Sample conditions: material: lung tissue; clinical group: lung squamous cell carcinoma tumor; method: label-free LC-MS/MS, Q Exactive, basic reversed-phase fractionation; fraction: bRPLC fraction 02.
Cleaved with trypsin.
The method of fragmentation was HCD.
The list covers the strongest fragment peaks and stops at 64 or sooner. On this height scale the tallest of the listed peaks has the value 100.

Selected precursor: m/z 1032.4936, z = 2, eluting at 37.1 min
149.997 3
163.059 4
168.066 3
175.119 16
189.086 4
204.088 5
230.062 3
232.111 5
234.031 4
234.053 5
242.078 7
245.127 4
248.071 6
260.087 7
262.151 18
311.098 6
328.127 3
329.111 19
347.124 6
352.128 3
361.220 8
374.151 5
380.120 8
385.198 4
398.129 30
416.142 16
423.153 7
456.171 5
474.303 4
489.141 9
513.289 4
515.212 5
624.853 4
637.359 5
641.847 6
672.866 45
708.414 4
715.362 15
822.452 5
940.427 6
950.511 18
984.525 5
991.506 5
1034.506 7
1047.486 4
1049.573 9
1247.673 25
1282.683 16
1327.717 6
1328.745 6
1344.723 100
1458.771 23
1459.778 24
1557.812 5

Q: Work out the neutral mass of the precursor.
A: 2062.973 Da, found by subtracting 1.00728 from the m/z and multiplying the difference by 2.

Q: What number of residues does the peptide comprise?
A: 18 amino acid residues.

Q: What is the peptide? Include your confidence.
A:
1. (+43.01)-DTSC(+57.02)VNPPTVQNAYIVSR (confidence 99%)

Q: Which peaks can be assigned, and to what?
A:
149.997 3 ?
163.059 4 ?
168.066 3 ?
175.119 16 y1
189.086 4 internal TS
204.088 5 ?
230.062 3 ?
232.111 5 ?
234.031 4 ?
234.053 5 ?
242.078 7 b2-H2O
245.127 4 y2-NH3
248.071 6 internal SC(+57.02)
260.087 7 b2
262.151 18 y2
311.098 6 ?
328.127 3 ?
329.111 19 b3-H2O
347.124 6 b3
352.128 3 ?
361.220 8 y3
374.151 5 internal C(+57.02)VN
380.120 8 ?
385.198 4 ?
398.129 30 ?
416.142 16 ?
423.153 7 ?
456.171 5 ?
474.303 4 y4
489.141 9 b4-H2O
513.289 4 ?
515.212 5 ?
624.853 4 ?
637.359 5 y5
641.847 6 ?
672.866 45 y12²⁺
708.414 4 y6
715.362 15 ?
822.452 5 y7
940.427 6 ?
950.511 18 y8
984.525 5 ?
991.506 5 ?
1034.506 7 ?
1047.486 4 ?
1049.573 9 y9
1247.673 25 y11
1282.683 16 ?
1327.717 6 y12-NH3
1328.745 6 ?
1344.723 100 y12
1458.771 23 y13
1459.778 24 y13 isotope
1557.812 5 ?